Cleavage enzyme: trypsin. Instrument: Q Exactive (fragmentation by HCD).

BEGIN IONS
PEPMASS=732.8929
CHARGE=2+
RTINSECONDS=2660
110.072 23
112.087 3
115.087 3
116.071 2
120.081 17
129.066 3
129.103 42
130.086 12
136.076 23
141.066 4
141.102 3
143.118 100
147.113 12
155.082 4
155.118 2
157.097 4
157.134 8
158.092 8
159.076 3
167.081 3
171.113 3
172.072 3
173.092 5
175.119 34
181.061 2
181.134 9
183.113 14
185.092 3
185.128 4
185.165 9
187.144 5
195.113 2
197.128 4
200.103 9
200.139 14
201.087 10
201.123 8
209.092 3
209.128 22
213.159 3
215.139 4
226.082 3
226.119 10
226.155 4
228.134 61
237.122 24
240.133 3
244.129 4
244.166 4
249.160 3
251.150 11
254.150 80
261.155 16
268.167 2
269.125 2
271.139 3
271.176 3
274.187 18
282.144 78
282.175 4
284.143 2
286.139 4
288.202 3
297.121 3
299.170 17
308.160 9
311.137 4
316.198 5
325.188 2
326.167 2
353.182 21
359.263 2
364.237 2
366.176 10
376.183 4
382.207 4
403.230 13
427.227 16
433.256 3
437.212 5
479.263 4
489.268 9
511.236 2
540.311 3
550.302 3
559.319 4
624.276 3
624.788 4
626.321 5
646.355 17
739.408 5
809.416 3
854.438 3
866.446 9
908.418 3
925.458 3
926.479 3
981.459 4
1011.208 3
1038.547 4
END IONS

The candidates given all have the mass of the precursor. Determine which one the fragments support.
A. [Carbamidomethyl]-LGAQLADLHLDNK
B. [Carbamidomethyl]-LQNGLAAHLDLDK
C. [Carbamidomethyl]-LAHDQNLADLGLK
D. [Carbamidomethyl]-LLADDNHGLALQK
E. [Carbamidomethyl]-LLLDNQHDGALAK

A, which is [Carbamidomethyl]-LGAQLADLHLDNK.

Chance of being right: 90%
Assignments: 110.072: imm(H), 129.103: y1-H2O, 130.086: y1-NH3, 143.118: a1, 147.113: y1, 171.113: b1, 200.139: a2, 228.134: b2, 244.129: y2-NH3, 261.155: y2, 271.176: a3, 299.170: b3, 366.176: DLH internal, 376.183: y3, 427.227: b4, 437.212: ADLH internal, 479.263: DLHL internal, 489.268: y4, 540.311: b5, 626.321: y5, 739.408: y6, 854.438: y7, 925.458: y8, 1038.547: y9